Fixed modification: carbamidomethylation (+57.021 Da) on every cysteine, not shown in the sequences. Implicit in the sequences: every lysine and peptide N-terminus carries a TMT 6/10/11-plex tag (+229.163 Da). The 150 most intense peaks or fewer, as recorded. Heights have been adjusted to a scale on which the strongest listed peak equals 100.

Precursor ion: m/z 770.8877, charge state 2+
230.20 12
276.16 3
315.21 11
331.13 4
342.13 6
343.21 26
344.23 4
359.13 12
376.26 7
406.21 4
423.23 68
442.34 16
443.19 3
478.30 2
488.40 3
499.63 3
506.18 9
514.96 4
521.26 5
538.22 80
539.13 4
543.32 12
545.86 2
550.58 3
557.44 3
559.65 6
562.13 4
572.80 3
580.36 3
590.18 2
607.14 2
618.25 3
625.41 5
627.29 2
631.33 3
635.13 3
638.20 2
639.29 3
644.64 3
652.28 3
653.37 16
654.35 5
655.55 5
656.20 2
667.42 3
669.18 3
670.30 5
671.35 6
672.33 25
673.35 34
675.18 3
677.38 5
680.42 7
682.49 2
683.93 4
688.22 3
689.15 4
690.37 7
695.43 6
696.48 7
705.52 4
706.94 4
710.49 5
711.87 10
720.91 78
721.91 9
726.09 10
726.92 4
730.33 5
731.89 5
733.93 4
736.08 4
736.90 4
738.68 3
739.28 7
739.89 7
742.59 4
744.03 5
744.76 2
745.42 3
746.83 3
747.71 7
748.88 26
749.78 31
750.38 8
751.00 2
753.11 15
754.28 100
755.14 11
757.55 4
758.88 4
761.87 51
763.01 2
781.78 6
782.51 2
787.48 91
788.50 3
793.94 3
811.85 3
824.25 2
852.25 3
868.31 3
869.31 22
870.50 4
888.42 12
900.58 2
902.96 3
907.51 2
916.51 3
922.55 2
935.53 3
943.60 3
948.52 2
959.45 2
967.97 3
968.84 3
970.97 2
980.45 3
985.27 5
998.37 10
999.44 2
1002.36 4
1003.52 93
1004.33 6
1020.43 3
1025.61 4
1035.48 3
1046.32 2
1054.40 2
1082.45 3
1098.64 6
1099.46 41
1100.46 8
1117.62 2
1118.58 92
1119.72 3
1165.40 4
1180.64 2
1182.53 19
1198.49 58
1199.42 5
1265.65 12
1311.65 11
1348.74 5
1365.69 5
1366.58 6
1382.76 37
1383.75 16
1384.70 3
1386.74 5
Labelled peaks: 276.16 [y2 +TR], 423.23 [y3 +F], 538.22 [y4 +D], 653.37 [y5 +D], 754.28 [y6 +T], 869.31 [y7 +D], 998.37 [y8 +E], 1099.46 [y9 +T], 1198.49 [y10 +V], 343.21 [b1 +I], 442.34 [b2 +V], 543.32 [b3 +T], 672.33 [b4 +E], 787.48 [b5 +D], 888.42 [b6 +T], 1003.52 [b7 +D], 1118.58 [b8 +D], 1265.65 [b9 +F], 1366.58 [b10 +T], 406.21 [y3-NH3], 521.26 [y4-NH3], 1082.45 [y9-NH3], 315.21 [a1], 761.87 [precursor-H2O++], 443.19 [b2 M+1], 539.13 [y4 M+1], 755.14 [y6 M+1], 788.50 [b5 M+1], 999.44 [y8 M+1], 1004.33 [b7 M+1], 1119.72 [b8 M+1], 1199.42 [y10 M+1]
Best candidate: IVTEDTDDFTR - 99%
Formula: C63[13C]4H106N15[15N]O25
Intensity explained: 55%
Bond coverage: 10 of 10
Protein match: Phospholipid scramblase (Plscr4, A0ABK0M2G4)
Organism: Rattus norvegicus

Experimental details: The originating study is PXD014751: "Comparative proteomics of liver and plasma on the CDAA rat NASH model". Sample organism: Rattus norvegicus. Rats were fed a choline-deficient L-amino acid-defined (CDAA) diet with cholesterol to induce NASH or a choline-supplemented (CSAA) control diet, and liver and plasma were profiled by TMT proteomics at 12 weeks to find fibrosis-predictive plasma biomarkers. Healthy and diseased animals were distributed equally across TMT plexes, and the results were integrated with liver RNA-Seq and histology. Conditions of this sample: strain: Han Wistar (RjHan:WI); time: 12 weeks on diet; diet: CDAA and CSAA animals mixed in one TMT plex. Protein digestion was performed with trypsin. Instrument = Orbitrap Fusion Lumos; fragmentation = CID. The fragment scans are low resolution (about ±0.5 m/z).